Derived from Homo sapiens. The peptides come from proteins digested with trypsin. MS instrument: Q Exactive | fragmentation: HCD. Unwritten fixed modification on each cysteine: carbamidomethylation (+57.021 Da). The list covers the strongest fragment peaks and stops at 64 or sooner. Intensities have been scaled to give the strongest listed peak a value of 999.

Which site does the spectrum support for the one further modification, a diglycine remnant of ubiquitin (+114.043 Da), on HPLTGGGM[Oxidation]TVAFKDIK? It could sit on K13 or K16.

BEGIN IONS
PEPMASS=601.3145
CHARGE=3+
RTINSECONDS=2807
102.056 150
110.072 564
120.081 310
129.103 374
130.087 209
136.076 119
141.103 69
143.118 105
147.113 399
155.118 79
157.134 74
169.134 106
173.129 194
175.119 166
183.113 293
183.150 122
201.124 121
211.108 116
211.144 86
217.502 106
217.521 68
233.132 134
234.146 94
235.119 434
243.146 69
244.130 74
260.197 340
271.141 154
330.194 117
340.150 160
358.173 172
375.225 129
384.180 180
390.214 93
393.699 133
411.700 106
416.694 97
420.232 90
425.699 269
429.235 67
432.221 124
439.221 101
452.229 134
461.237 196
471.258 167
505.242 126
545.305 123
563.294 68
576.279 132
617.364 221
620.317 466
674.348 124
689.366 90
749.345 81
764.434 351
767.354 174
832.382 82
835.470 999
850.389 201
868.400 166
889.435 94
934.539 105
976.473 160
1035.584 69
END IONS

Modified at K13: HPLTGGGM[Oxidation]TVAFK[GG]DIK. The observation of y1 at 147.113, y2 at 260.197 and y3 at 375.225 is consistent with K13 and inconsistent with K16.

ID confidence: 0.99
Assignments: 110.072: H immonium | 120.081: F immonium | 129.103: y1-H2O | 130.087: y1-NH3 | 147.113: y1 | 173.129: int TV-CO | 183.113: int TV-H2O | 183.150: int PL-CO | 201.124: int TV | 211.144: int PL | 235.119: b2 | 260.197: y2 | 330.194: b3-H2O | 358.173: int K[GG]D | 375.225: y3 | 384.180: b8++ | 390.214: int FK[GG] | 425.699: b9-H2O++ | 471.258: int K[GG]DI | 505.242: int FK[GG]D | 563.294: b6 | 576.279: int AFK[GG]D | 617.364: y4 | 620.317: b7 | 749.345: b8-H2O | 764.434: y5 | 767.354: b8 | 835.470: y6 | 850.389: b9-H2O | 868.400: b9 | 934.539: y7 | 1035.584: y8